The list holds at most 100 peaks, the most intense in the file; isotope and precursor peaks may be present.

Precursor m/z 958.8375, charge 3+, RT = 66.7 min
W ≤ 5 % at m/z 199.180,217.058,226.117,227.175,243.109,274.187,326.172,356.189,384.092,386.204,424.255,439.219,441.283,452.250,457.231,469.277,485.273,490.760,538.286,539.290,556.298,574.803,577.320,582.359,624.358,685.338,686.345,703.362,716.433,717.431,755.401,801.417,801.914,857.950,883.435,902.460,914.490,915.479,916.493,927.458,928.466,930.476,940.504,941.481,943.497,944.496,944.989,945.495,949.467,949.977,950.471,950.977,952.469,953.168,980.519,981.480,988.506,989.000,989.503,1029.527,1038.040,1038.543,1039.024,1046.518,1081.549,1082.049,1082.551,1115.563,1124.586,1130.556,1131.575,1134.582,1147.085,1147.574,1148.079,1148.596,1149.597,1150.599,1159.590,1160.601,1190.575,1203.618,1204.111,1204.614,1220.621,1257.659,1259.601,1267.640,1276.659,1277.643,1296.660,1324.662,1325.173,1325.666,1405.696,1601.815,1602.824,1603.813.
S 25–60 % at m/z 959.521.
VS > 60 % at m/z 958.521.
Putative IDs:
* ILGGQLMSVSSSLPVEGAPAPQMPHSRK, 0.99
Chemical formula: C124H208N36O38S2; Calculated mass: 2873.4892 Da; Explained intensity: 11%; Bonds covered: 16 of 27; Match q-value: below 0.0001; Protein: 3'-5' exoribonuclease 1 (Eri1, Q7TMF2); Residues: 318-345; Organism: Mus musculus; Stretches of unproven order: P14-V15, G17-A18, P19-A20, P21-Q22, P24-K28
Ions assigned:
a2: 199.18
int. PQ: 226.12
b2: 227.18
int. GGQ: 243.11
int. PVE: 326.17
a5: 441.28
b5-17: 452.25
b5: 469.28
y8^2: 490.76
y10^2: 574.80
b6: 582.36
y5: 624.36
y13^2: 703.36
y6: 755.40
y15^2: 801.42
y15^2 13C: 801.91
y16^2: 857.95
y18^2: 944.99
y18^2 13C: 945.50
precursor-17^3: 953.17
y8: 980.52
y19^2: 988.51
y19^2 13C: 989.00
y19^2 13C2: 989.50
y20-17^2: 1029.53
y20^2: 1038.04
y20^2 13C: 1038.54
y21^2: 1081.55
y21^2 13C: 1082.05
y21^2 13C2: 1082.55
y10-17: 1131.58
y22^2: 1147.09
y10: 1148.60
y10 13C: 1149.60
y10 13C2: 1150.60
b12: 1160.60
y23^2: 1203.62
y23^2 13C: 1204.11
y23^2 13C2: 1204.61
y24^2: 1267.64
y12: 1276.66
b26-18^2: 1277.64
y26^2: 1324.66
y26^2 13C: 1325.17
y26^2 13C2: 1325.67
y13: 1405.70
y15: 1601.82
y15 13C: 1602.82

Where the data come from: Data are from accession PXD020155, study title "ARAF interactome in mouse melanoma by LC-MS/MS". The sample under study is from Mus musculus. Sample details: strain: NRAS-mutated mouse melanoma cells; material: cultured melanoma cells; medium: HAM F-12 with 10% fetal bovine serum; extract: anti-ARAF immunoprecipitation, on-bead tryptic digest. The enzyme used for digestion was trypsin. Measured on Q Exactive HF-X (HCD).